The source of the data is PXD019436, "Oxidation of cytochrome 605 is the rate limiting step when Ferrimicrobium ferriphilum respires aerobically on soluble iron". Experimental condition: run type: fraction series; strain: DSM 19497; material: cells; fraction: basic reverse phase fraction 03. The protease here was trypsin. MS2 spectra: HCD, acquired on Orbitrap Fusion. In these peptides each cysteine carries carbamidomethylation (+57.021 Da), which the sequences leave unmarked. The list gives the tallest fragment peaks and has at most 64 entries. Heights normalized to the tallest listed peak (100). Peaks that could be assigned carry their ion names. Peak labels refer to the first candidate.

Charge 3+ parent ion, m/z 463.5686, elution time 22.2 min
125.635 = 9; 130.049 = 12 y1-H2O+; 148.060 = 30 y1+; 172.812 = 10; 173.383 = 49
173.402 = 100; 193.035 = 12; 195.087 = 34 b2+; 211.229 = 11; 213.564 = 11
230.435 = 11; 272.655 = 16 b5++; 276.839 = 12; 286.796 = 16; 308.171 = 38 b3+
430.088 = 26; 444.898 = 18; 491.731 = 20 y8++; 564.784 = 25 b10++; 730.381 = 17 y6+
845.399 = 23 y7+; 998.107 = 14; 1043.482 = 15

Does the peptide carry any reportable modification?
Nope.

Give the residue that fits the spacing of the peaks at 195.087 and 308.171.
The observed gap, 113.084, agrees with the residue mass of leucine or isoleucine (L/I), 113.084.

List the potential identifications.
GHIVHDDRPTLE
Confidence: confident, 99%
Close rivals: none found

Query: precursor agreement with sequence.
Referenced to the computed m/z of 463.5688, the error is -0.3 ppm.

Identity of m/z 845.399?
The ion y7+ gives the peak at m/z 845.399; it corresponds to the last 7 residues (DDRPTLE), charge 1+.

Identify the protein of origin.
Phospho-2-dehydro-3-deoxyheptonate aldolase (aroH1, A0A0D8FY20), residues 134 to 145.